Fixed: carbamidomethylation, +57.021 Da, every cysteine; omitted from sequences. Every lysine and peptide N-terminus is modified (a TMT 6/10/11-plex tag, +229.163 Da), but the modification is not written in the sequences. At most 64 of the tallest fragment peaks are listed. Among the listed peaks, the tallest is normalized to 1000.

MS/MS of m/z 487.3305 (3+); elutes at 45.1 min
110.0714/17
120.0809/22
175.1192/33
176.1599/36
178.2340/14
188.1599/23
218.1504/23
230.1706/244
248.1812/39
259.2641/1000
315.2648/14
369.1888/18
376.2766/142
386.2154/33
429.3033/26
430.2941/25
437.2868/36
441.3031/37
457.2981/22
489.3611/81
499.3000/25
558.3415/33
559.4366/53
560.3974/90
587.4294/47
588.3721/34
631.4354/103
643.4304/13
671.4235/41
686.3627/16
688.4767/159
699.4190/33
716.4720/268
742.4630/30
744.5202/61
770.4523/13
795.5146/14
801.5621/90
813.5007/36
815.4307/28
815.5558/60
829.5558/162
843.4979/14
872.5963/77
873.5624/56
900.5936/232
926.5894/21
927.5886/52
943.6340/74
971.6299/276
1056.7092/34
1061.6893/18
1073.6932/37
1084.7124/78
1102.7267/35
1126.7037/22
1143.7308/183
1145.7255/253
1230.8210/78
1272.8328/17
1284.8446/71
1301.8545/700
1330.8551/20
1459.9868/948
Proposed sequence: KELAAIK
ID confidence: 95%
Other contenders: none
Modified residues: only the fixed ones
Chemical formula: C59[13C]12H125N12[15N]3O16
Monoisotopic mass: 1458.9742 Da
Backbone bonds with an ion: 6 of 6
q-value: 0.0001
From protein: AB hydrolase superfamily protein YisY (yisY, O06734)
Location: 203-209
Species: Bacillus subtilis
Annotation: cleaved tag (230.1706), y1 (376.2766), y6++ (437.2868), y2 (489.3611), a1 (559.4366), y3 (560.3974), b1 (587.4294), y4 (631.4354), a2 (688.4767), b2 (716.4720), y5 (744.5202), a3 (801.5621), b3 (829.5558), a4 (872.5963), y6 (873.5624), b4 (900.5936), a5 (943.6340), b5 (971.6299), b6 (1084.7124), precursor (1459.9868)

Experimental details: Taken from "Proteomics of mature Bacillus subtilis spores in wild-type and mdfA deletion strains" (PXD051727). The analysed material came from Bacillus subtilis PY79. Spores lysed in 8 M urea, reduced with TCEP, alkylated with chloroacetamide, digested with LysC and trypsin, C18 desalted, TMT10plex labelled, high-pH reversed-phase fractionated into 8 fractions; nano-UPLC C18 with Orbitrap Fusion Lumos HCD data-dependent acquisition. Sample conditions: strain: PY79; material: mature spores; extract: high pH reversed-phase peptide fraction; fraction: 6. Proteins were proteolysed with trypsin.